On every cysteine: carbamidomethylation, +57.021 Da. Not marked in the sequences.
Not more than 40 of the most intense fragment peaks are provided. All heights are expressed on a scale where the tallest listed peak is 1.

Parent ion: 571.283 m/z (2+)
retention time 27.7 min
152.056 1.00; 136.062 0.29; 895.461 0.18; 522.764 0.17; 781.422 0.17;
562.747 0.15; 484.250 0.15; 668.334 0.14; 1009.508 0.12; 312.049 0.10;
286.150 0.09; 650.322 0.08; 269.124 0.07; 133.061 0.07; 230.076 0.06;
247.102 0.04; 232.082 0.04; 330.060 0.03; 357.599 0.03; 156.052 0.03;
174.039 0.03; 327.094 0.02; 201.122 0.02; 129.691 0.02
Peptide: ERPTPSLNNN
Match probability: 0.99
Also possible: none
Elemental formula: C46H76N16O18
Monoisotopic mass: 1140.5523 Da
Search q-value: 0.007
Source protein: Bifunctional glutamate/proline--tRNA ligase (EPRS1, P07814)
Location: 734-743
Organism: Homo sapiens
Precursor neutral mass: 1140.551 Da
Matched peaks:
152.056 1.00 n/a; 136.062 0.29 n/a; 895.461 0.18 b8; 522.764 0.17 n/a; 781.422 0.17 b7;
562.747 0.15 n/a; 484.250 0.15 b4; 668.334 0.14 b6; 1009.508 0.12 b9; 312.049 0.10 n/a;
286.150 0.09 b2; 650.322 0.08 b6-H2O; 269.124 0.07 b2-NH3; 133.061 0.07 y1; 230.076 0.06 y2-NH3;
247.102 0.04 y2; 232.082 0.04 n/a; 330.060 0.03 n/a; 357.599 0.03 n/a; 156.052 0.03 n/a;
174.039 0.03 n/a; 327.094 0.02 n/a; 201.122 0.02 n/a; 129.691 0.02 n/a

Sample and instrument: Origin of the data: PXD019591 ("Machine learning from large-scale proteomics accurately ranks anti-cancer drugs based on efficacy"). Sample: Homo sapiens. Sample details: material: cancer cell line. The enzyme used for digestion was trypsin. Mass spectrometer: Q Exactive Plus.